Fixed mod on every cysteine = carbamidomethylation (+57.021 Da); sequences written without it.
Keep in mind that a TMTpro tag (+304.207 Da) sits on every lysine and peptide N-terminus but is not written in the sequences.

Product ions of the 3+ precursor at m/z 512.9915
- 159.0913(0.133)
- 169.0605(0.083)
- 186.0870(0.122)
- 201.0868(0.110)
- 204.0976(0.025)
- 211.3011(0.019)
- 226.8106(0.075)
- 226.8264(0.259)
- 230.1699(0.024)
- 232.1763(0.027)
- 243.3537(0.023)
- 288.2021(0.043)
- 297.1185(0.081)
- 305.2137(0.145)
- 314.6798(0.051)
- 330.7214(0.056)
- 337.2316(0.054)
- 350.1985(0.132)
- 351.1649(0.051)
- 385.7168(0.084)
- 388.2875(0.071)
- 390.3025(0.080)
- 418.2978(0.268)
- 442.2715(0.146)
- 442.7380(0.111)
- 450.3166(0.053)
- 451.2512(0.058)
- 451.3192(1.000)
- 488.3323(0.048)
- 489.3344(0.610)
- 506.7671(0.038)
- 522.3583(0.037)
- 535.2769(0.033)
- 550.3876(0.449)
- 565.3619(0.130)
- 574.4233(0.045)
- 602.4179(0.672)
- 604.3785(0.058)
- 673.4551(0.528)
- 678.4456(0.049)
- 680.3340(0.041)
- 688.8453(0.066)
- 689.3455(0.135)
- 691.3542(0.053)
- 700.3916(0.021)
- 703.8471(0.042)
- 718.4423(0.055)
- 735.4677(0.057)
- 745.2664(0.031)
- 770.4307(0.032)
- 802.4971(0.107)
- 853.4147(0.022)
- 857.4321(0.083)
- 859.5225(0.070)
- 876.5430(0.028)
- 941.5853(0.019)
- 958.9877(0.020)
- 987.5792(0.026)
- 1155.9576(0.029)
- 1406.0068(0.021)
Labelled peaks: y1 (451.3192), y2 (550.3876), y3 (678.4456), y4 (735.4677), b1 (418.2978), b2 (489.3344), b3 (602.4179), b4 (673.4551), b5 (802.4971), b6 (859.5225), b7 (987.5792), y4-NH3 (718.4423), a1 (390.3025), a3 (574.4233), internal GQ (186.0870), internal AE (201.0868), intact tag (305.2137)
Plausible peptides:
#1 IAIAEGQVK, 99%
Molecular formula: C57[13C]14H123N13[15N]4O19; Monoisotopic mass: 1535.9532 Da; Precursor error: -0.4 ppm; Share of listed intensity explained: 62%; Bonds covered: 8 of 8; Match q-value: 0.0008; Stretches of unproven order: none

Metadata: Protease for the digest: trypsin. Tandem mass spectra were obtained on Orbitrap Fusion Lumos.